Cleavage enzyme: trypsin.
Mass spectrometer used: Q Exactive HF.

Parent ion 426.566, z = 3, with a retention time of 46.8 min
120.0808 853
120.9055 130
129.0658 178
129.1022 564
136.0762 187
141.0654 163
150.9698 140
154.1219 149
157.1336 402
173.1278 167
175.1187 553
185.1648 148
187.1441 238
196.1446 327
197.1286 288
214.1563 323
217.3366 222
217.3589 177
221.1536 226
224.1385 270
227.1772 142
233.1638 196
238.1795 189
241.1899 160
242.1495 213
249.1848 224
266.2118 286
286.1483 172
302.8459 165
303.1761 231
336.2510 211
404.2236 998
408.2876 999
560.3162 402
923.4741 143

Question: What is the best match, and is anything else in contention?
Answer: QIIFDTGVTQR (near certain, 99%)

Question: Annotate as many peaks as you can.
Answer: [(120.08, "imm F"), (175.12, "y1"), (214.16, "a2"), (224.14, "b2-H2O"), (242.15, "b2"), (286.15, "y2-NH3"), (303.18, "y2"), (404.22, "y3"), (560.32, "y5")]

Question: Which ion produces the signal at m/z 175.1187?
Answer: For m/z 175.1187, the assignment is y1: the last residue (R), charge 1+.